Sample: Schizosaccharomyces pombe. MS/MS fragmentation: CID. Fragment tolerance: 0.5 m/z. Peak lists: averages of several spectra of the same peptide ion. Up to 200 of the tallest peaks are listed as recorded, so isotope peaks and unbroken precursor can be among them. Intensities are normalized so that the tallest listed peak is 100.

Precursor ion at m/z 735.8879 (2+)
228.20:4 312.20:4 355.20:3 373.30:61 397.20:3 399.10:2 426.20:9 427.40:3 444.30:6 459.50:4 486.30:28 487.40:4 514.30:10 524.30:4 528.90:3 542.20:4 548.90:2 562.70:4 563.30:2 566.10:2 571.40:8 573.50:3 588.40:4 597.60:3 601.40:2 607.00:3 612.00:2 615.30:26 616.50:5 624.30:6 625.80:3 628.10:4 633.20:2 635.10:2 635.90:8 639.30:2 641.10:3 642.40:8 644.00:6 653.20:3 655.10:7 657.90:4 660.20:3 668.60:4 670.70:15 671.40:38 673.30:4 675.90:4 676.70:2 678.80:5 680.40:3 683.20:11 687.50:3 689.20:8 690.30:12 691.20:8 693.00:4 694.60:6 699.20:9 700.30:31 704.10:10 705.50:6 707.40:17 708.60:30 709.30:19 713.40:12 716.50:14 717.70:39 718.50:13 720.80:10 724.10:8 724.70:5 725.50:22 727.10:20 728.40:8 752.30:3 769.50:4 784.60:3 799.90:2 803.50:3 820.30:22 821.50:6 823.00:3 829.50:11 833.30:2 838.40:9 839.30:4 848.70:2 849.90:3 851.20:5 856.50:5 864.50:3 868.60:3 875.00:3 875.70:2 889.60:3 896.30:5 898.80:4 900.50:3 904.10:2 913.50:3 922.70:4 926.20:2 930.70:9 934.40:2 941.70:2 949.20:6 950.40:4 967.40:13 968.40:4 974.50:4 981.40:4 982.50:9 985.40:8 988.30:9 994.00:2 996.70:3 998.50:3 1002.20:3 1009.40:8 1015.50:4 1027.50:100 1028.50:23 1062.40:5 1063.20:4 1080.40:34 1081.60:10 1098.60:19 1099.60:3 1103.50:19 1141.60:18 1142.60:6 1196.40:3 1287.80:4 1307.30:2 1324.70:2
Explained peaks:
312.20	b3-H2O
355.20	y3-H2O
373.30	y3
426.20	b4-H2O
427.40	b4-H2O iso1
444.30	b4
486.30	y4
487.40	y4 iso1
514.30	y9²⁺
524.30	b5-NH3
615.30	y5
624.30	b6-H2O
642.40	b6
671.40	y12²⁺
727.10	precursor-H2O²⁺
728.40	y6
829.50	y7
838.40	b8-H2O
839.30	b8-H2O iso1
856.50	b8
913.50	y8-NH3
967.40	b9-H2O
985.40	b9
1027.50	y9
1028.50	y9 iso1
1098.60	b10
1099.60	b10 iso1
1141.60	y10
1142.60	y10 iso1
Candidate sequences:
#1 ESLNPTTIEIPEK - 0.99
Chemical formula: C64H107N15O24
Monoisotopic mass: 1469.7613 Da
Share of listed intensity explained: 40%
Protein: Ribosome assembly protein 4 (rsa4, O74855)
Residues: 15-27
Taxon: Schizosaccharomyces pombe